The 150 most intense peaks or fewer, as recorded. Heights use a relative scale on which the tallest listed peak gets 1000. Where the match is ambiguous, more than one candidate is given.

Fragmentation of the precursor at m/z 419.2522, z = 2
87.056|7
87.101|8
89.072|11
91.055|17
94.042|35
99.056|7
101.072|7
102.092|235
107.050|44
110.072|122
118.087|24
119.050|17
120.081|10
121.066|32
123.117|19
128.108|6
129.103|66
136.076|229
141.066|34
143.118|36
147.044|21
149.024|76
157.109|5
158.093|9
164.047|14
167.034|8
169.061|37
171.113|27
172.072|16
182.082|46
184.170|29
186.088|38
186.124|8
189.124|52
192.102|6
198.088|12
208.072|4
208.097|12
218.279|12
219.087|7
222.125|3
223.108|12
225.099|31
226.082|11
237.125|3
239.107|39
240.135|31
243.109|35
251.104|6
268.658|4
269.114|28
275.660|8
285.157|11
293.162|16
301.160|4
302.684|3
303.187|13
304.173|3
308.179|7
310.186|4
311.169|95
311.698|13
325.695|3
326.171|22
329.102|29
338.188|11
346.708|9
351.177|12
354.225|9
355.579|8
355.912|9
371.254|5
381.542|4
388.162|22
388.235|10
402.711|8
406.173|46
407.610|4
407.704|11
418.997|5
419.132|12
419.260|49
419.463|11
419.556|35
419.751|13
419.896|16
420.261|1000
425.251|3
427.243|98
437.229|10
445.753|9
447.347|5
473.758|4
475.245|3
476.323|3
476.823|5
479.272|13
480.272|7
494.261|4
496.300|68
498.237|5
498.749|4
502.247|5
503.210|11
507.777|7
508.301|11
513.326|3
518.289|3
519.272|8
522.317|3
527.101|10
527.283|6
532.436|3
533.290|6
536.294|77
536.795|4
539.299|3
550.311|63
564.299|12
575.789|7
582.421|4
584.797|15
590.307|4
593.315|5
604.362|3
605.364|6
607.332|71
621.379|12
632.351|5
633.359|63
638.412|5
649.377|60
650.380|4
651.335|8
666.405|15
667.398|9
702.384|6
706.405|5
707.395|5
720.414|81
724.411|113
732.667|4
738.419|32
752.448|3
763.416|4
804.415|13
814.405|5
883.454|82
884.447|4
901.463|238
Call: IGKNHVAV
Probability correct: 99%
Share of listed intensity explained: 14%
Bonds covered: 7 of 7
Source protein: Endonuclease G, mitochondrial (ENDOG, Q14249)
Location: 218-225
Organism: Homo sapiens
Interpreted peaks:
N immonium	87.056
H immonium	110.072
y1	118.087
a2	143.118
b2	171.113
y2	189.124
b5++	275.660
y4	425.251
a5	522.317
b5-NH3	533.290
y5	539.299
b5	550.311
b6-NH3	632.351
b6	649.377
b6 M+1	650.380
b7	720.414
y7	724.411

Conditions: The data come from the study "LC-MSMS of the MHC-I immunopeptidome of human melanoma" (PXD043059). Sampled organism(s): Homo sapiens. Sample conditions: extract: MHC class I immunoprecipitated peptides. Peptides analyzed as is, no protease digest. Spectra were acquired on orbitrap.